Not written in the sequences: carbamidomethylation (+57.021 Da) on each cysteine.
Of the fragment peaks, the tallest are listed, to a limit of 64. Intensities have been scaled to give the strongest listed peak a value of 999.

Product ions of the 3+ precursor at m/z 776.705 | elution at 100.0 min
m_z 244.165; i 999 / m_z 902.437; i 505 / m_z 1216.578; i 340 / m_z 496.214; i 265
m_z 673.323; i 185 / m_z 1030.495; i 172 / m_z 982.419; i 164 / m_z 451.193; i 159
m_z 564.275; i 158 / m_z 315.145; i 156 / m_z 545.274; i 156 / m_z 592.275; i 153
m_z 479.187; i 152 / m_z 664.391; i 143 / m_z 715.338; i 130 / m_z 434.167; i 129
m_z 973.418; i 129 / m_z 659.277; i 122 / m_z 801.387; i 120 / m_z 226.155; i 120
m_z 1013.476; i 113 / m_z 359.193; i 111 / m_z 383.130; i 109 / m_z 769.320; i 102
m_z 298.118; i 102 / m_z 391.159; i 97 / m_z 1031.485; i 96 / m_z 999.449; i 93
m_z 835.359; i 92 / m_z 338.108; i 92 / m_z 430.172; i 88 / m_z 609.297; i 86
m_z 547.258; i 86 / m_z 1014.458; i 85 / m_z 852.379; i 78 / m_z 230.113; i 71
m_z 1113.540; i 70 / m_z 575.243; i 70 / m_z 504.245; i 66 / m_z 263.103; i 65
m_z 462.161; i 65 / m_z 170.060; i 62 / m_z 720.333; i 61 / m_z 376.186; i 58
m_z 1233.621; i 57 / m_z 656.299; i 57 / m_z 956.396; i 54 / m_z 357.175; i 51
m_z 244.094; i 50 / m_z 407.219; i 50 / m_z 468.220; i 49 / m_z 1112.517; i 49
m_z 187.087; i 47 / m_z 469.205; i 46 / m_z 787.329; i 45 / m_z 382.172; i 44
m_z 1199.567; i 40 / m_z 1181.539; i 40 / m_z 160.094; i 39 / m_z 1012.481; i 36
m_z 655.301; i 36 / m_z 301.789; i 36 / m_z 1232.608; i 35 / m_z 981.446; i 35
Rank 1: ND(-18.01)GNLLQDFIWQTQQWDPK
Estimated confidence: 0.85
Explained intensity: 68% | Bond coverage: 13 of 18 | Protein match: DNA ligase (SMACR_00082, A0A8S8ZKB7) | Species: Sordaria macrospora | Precursor neutral mass: 2327.093 Da
Marked peaks: 244.165 is y2; 359.193 is y3; 545.274 is y4; 673.323 is y5; 801.387 is y6; 902.437 is y7; 1030.495 is y8; 1216.578 is y9; 383.130 is b4; 496.214 is b5; 609.297 is b6; 852.379 is b8; 999.449 is b9; 226.155 is y2-H2O; 656.299 is y5-NH3; 1012.481 is y8-H2O; 1013.476 is y8-NH3; 479.187 is b5-NH3; 592.275 is b6-NH3; 720.333 is b7-NH3; 835.359 is b8-NH3; 981.446 is b9-H2O; 982.419 is b9-NH3; 468.220 is a5; 230.113 is internal-QT; 244.094 is internal-QD; 263.103 is internal-DF; 315.145 is internal-WQ; 357.175 is internal-LQD; 376.186 is internal-DFI; 382.172 is internal-D(-18.01)GNL; 391.159 is internal-QDF; 430.172 is internal-QWD; 504.245 is internal-LQDF

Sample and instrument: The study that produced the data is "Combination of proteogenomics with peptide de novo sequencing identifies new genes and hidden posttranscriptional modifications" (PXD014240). Organism: Sordaria macrospora. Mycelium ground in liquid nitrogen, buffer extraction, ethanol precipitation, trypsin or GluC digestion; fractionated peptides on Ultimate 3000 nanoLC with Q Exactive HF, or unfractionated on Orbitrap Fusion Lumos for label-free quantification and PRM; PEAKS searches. The protease here was trypsin.